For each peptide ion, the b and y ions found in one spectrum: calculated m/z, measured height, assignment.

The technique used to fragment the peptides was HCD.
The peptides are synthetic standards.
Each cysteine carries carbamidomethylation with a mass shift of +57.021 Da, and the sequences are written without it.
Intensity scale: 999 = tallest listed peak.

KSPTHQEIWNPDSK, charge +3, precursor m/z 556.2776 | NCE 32
446.225(999) = y4+; 234.145(875) = y2+; 726.349(548) = y12++; 746.347(521) = y6+; 769.865(519) = y13++;
560.267(378) = y5+; 627.299(305) = y10++; 404.701(291) = b7++; 988.473(263) = y8+; 216.134(262) = b2+;
551.294(242) = b5+; 859.431(235) = y7+; 147.113(182) = y1+; 611.304(163) = b10++; 340.180(137) = b6++;
1116.532(129) = y9+; 921.479(126) = b8+; 461.243(126) = b8++; 808.395(119) = b7+; 677.823(107) = y11++;
760.860(94) = b13++; 717.344(91) = b12++; 349.172(79) = y3+; 554.283(68) = b9++; 276.150(68) = b5++;
1107.558(45) = b9+; 1221.601(40) = b10+; 414.235(33) = b4+; 157.097(33) = b3++; 1253.591(33) = y10+;
373.677(29) = y6++; 679.352(28) = b6+; 430.219(27) = y7++; 558.770(25) = y9++; 659.831(24) = b11++;
1354.639(20) = y11+; 223.616(14) = y4++

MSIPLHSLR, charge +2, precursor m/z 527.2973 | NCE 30
722.431(999) = y6+; 361.719(570) = y6++; 219.080(160) = b2+; 512.294(145) = y4+; 418.261(106) = y7++;
922.547(95) = y8+; 625.378(72) = y5+; 256.651(72) = y4++; 175.119(63) = y1+; 375.235(60) = y3+;
835.515(57) = y7+; 288.203(30) = y2+; 332.164(24) = b3+; 313.193(21) = y5++; 461.777(19) = y8++

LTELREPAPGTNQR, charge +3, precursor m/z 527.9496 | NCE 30
684.355(999) = y12++; 336.675(896) = y6++; 672.342(846) = y6+; 734.879(754) = y13++; 910.499(371) = b8+;
575.290(285) = y5+; 619.834(256) = y11++; 215.139(216) = b2+; 518.268(103) = y4+; 563.292(102) = y10++;
742.409(98) = b6+; 417.220(97) = y3+; 175.119(92) = y1+; 743.379(75) = y7+; 840.432(67) = y8+;
455.753(65) = b8++; 371.708(47) = b6++; 485.241(35) = y9++; 420.235(35) = b7++; 640.336(33) = b12++

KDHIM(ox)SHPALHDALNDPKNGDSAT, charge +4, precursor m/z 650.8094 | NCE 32
120.066(999) = y1+; 906.428(567) = b16++; 466.891(370) = b12+++; 490.570(336) = b13+++; 604.621(304) = b16+++;
642.319(229) = b11++; 735.351(212) = b13++; 789.374(182) = y8+; 699.833(167) = b12++; 433.203(124) = b7++;
865.398(114) = b7+; 191.103(108) = y2+; 791.893(106) = b14++; 848.915(94) = b15++; 517.248(77) = b9++;
566.279(73) = b15+++; 573.790(69) = b10++; 528.265(67) = b14+++; 775.034(63) = b21+++; 244.129(59) = b2+;
736.692(54) = b20+++; 804.045(53) = b22+++; 494.272(47) = b4+; 728.340(45) = b6+; 954.955(45) = b17++;
381.188(44) = b3+; 827.724(43) = b23+++; 786.370(39) = y22+++; 428.549(38) = b11+++; 636.972(36) = b17+++;
564.226(35) = y6+; 1146.572(34) = b10+; 395.190(32) = y8++; 727.829(31) = y14++; 717.685(30) = b19+++;
1018.444(28) = y10+; 784.371(27) = y15++; 692.321(24) = y7+; 1019.002(19) = b18++; 641.308(18) = b5+;
868.416(15) = y17++; 1033.488(13) = b9+; 579.280(11) = y17+++; 523.250(9) = y15+++; 278.135(8) = y3+

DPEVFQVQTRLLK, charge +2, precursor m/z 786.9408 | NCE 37
342.130(999) = b3+; 1132.684(735) = y9+; 857.557(345) = y7+; 985.615(343) = y8+; 213.087(326) = b2+;
758.488(218) = y6+; 441.198(196) = b4+; 1231.752(194) = y10+; 630.430(92) = y5+; 147.113(92) = y1+;
1360.795(66) = y11+; 588.266(62) = b5+; 529.382(44) = y4+; 260.197(39) = y2+; 716.325(32) = b6+;
616.380(32) = y10++; 566.846(24) = y9++; 373.281(21) = y3+; 1200.601(18) = b10+; 600.804(14) = b10++;
815.393(14) = b7+; 1313.685(13) = b11+

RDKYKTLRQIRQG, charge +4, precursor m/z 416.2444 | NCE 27
486.291(999) = y8++; 550.338(680) = y9++; 464.281(401) = y11+++; 400.230(281) = b3+; 272.135(265) = b2+;
346.198(245) = b5++; 631.870(210) = y10++; 421.582(171) = y10+++; 435.767(133) = y7++; 563.294(93) = b4+;
282.150(87) = b4++; 397.232(60) = b9+++; 354.545(47) = b8+++; 367.228(42) = y9+++; 601.342(32) = y5+;
473.283(31) = y4+; 360.199(28) = y3+; 486.960(25) = b11+++; 434.926(24) = b10+++; 453.264(17) = b7++;
531.314(17) = b8++; 753.431(12) = y12++; 396.722(12) = b6++; 595.344(10) = b9++; 691.389(10) = b5+;
695.917(9) = y11++; 204.098(8) = y2+; 301.174(7) = y5++; 200.619(6) = b3++

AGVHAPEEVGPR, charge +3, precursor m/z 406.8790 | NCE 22
329.193(999) = y3+; 428.262(541) = y4+; 791.368(430) = b8+; 396.188(295) = b8++; 557.304(235) = y5+;
662.326(190) = b7+; 272.172(165) = y2+; 436.230(162) = b5+; 574.296(150) = y11++; 331.666(140) = b7++;
214.634(128) = y4++; 365.193(81) = b4+; 545.786(42) = y10++; 175.119(41) = y1+; 392.203(36) = y7++;
165.100(35) = y3++; 496.251(31) = y9++; 129.066(30) = b2+; 445.722(30) = b9++; 267.145(27) = b6++;
783.400(25) = y7+; 686.347(23) = y6+; 533.283(20) = b6+; 854.437(15) = y8+; 427.722(13) = y8++;
474.233(12) = b10++; 136.589(12) = y2++; 279.156(10) = y5++; 890.437(6) = b9+; 218.619(6) = b5++;
228.134(3) = b3+; 947.458(2) = b10+

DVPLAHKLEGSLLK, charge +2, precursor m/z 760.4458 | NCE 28
653.398(999) = y12++; 702.932(163) = y13++; 1024.615(106) = y9+; 887.556(60) = y8+; 759.461(57) = y7+;
1095.652(51) = y10+; 1305.789(49) = y12+; 548.330(47) = y10++; 312.155(39) = b3+; 260.197(38) = y2+;
147.113(38) = y1+; 517.334(38) = y5+; 496.277(34) = b5+; 633.336(27) = b6+; 512.811(26) = y9++;
646.377(25) = y6+; 215.103(25) = b2+; 1208.736(24) = y11+; 761.430(22) = b7+; 1003.557(21) = b9+;
425.239(20) = b4+; 1260.695(20) = b12+; 687.393(17) = b13++; 1373.779(14) = b13+; 604.872(11) = y11++;
630.851(11) = b12++; 373.281(10) = y3+; 874.515(8) = b8+; 460.313(6) = y4+; 1147.611(6) = b11+;
1060.579(4) = b10+; 574.309(3) = b11++